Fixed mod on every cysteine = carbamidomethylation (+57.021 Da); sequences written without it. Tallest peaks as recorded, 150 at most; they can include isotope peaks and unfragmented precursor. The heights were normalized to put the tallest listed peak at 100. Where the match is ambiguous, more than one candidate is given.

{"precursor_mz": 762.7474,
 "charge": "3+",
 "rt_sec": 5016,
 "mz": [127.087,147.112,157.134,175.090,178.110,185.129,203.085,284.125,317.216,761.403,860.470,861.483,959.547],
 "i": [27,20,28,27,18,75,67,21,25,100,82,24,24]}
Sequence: AMLEDIAILTGAQVVSEDIGIK, probability 0.60 or none of these, probability 0.40
Measured neutral mass: 2285.220 Da
Peak assignments: 147.11 is y1; 157.13 is IA-CO internal; 175.09 is a2; 185.13 is IA internal; 203.09 is b2; 317.22 is y3; 860.47 is y8; 959.55 is y9

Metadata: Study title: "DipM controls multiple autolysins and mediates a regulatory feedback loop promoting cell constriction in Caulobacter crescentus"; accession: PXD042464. The sample was sourced from Caulobacter vibrioides. The sample: strain: NA1000 derivative; material: cells; extract: anti-FLAG co-immunoprecipitation after formaldehyde crosslinking. Digested with trypsin. For these measurements the instrument was Q Exactive Plus and fragmentation was done by HCD.